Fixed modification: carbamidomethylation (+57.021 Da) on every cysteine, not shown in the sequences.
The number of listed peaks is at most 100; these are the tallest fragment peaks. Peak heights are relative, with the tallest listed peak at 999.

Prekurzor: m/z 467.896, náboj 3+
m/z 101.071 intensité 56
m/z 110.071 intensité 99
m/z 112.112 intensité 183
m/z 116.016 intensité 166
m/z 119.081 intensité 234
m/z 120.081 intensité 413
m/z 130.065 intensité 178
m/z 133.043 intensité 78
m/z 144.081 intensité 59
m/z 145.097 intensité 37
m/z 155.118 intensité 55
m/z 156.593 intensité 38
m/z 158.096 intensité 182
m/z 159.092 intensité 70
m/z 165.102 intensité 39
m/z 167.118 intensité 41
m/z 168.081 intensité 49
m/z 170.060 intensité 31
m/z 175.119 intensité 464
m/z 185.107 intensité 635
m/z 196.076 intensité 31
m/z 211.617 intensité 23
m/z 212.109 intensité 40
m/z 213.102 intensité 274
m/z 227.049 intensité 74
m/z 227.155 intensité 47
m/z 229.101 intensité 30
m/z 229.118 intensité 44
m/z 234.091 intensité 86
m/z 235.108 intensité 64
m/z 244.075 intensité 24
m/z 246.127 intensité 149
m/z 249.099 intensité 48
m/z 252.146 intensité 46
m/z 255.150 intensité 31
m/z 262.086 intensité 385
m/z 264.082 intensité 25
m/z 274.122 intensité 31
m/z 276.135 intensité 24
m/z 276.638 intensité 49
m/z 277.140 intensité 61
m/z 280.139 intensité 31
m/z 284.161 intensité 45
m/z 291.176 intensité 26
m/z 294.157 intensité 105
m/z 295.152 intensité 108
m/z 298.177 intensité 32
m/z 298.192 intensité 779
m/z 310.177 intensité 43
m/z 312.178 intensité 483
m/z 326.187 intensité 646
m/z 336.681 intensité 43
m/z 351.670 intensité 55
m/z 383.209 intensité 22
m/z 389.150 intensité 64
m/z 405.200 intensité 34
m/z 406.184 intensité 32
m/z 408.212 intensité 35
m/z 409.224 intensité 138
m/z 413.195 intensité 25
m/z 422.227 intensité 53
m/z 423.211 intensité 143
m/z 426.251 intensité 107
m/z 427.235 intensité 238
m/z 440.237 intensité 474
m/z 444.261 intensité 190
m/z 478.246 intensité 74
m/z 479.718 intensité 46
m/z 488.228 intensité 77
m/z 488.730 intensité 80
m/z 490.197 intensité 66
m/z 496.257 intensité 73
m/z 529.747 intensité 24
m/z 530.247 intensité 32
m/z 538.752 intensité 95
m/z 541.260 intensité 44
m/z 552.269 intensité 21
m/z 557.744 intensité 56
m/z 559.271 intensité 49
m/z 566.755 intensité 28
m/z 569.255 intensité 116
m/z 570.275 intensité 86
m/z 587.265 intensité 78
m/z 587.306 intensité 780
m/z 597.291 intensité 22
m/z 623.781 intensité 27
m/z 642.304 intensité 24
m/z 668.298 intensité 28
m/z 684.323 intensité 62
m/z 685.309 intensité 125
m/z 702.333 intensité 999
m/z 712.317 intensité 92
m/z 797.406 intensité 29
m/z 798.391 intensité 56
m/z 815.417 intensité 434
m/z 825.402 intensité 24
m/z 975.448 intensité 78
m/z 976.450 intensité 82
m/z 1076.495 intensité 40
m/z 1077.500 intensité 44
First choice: (+26)-IWTCIDFQHR
Match confidence: good, 90%
Modified residues: an acetaldehyde adduct on the N-terminus; Calculated mass: 1400.6659 Da; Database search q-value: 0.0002; Protein: Elongation factor P (efp, A0A2A6EID5); Taxon: Prevotella intermedia; Observed mass: 1400.666 Da; Residues whose order the peaks leave open: I1-W2
Annotation:
702.333 y5
587.306 y4
298.192 a2
326.187 b2
312.178 y2
440.237 y3
175.119 y1
815.417 y6
120.081 Imm-F
262.086 internal TC
427.235 b3
112.112 a1
246.127 internal CI-CO
423.211 y3-NH3
409.224 b3-H2O
685.309 y5-NH3
569.255 b4-H2O
295.152 y2-NH3
294.157 y4++
110.071 Imm-H
538.752 y8++
570.275 y4-NH3
234.091 internal TC-CO
976.450 y7 13C
488.730 y7++ 13C
133.043 Imm-C(cam)
587.265 b4
975.448 y7
488.228 y7++
159.092 Imm-W
490.197 internal TCID
389.150 internal CID
684.323 y5-H2O
101.071 Imm-Q
798.391 y6-NH3
351.670 y5++
422.227 y3-H2O
559.271 a4
479.718 y7-NH3++
1077.500 y8 13C
229.118 internal ID
212.109 y3-NH3++
1076.495 y8
156.593 y2++
408.212 y6++
530.247 y8-H2O++ 13C
274.122 internal CI
797.406 y6-H2O
413.195 internal FQH
529.747 y8-H2O++
244.075 internal TC-H2O
276.135 internal FQ

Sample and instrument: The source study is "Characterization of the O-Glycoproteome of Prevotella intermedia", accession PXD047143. The sample under study is from Prevotella intermedia ATCC 25611 = DSM 20706. Sample conditions: strain: ATCC 25611. Digestion of the proteins employed trypsin. Measured on Orbitrap Fusion Lumos (HCD).